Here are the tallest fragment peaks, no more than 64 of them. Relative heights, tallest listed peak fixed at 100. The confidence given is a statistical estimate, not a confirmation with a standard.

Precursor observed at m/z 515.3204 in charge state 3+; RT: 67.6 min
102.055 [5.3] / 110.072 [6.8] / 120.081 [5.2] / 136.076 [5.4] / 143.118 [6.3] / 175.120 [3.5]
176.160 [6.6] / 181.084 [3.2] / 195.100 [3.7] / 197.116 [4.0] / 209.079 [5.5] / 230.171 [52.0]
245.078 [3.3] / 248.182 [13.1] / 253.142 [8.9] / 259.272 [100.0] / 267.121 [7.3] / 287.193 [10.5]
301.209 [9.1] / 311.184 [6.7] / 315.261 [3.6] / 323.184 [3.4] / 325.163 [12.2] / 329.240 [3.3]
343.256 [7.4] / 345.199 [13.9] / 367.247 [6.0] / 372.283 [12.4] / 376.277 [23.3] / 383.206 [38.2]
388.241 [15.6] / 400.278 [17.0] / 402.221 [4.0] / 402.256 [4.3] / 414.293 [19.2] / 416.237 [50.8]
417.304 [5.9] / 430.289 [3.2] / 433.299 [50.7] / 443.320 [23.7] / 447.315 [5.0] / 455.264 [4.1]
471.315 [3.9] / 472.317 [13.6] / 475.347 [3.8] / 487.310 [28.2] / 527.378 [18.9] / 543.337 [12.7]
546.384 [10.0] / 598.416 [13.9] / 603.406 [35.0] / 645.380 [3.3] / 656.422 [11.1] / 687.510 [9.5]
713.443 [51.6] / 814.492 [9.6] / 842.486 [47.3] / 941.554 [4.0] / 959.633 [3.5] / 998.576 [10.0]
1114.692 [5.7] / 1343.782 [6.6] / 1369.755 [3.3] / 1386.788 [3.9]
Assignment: (+229.16)-AILADEVGLGK(+229.16) (confidence 0.99)
Chemical formula: C64[13C]8H124N14[15N]2O20 | Monoisotopic mass: 1542.9387 Da | Mass error: +0.4 ppm | Matched intensity: 40% | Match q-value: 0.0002 | Protein: Uncharacterized ATP-dependent helicase YqhH (yqhH, P54509) | Protein positions: 79-89 | Precursor neutral mass: 1542.939 Da
Peaks accounted for:
| m/z | ion |
|---|---|
| 376.277 | y1 |
| 433.299 | y2 |
| 546.384 | y3 |
| 603.406 | y4 |
| 301.209 | b1 |
| 414.293 | b2 |
| 527.378 | b3 |
| 598.416 | b4 |
| 713.443 | b5 |
| 842.486 | b6 |
| 941.554 | b7 |
| 998.576 | b8 |
| 814.492 | y6-NH3 |
| 102.055 | imm. E |
| 230.171 | cleaved tag |

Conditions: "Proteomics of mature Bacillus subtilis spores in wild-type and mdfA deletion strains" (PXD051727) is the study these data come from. This one is from Bacillus subtilis PY79. Conditions of this sample: strain: PY79; material: mature spores; extract: high pH reversed-phase peptide fraction; fraction: 4. The proteins had been digested by trypsin. Run on Orbitrap Fusion.